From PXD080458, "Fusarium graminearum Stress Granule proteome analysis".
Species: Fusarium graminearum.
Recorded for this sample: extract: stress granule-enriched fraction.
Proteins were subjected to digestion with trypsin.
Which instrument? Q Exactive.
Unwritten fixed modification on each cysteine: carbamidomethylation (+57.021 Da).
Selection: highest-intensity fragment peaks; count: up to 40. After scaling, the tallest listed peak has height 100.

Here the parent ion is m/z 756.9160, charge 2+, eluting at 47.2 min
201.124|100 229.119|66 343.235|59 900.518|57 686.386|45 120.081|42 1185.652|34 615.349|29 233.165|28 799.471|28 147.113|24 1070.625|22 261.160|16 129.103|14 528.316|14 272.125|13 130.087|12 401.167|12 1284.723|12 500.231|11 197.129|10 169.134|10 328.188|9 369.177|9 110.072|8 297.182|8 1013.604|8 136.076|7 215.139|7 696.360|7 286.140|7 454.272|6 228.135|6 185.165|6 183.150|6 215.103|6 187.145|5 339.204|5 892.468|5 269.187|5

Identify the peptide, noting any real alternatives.
DIVDGLTLASGQPVK
Estimated confidence: 99%
Alternative assignments: nothing close

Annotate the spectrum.
- 201.124: a2
- 229.119: b2
- 343.235: y3
- 900.518: y9
- 686.386: y7
- 1185.652: y12
- 615.349: y6
- 799.471: y8
- 147.113: y1
- 1070.625: y11
- 129.103: y1-H2O
- 528.316: y5
- 272.125: int VDG
- 130.087: y1-NH3
- 1284.723: y13
- 197.129: int PV
- 169.134: int PV-CO
- 328.188: b3
- 1013.604: y10
- 215.139: int LT
- 696.360: b7-H2O
- 286.140: int DGL
- 454.272: y4-NH3
- 215.103: int VD
- 187.145: int LT-CO

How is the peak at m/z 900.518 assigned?
Ion: y9. m/z: 900.518. Corresponds to the last 9 residues (TLASGQPVK), charge 1+.

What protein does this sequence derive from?
Zn(2)-C6 fungal-type domain-containing protein (FUG_LOCUS323968, A0A4E9E3J1, Gibberella zeae), residues 1535 to 1549.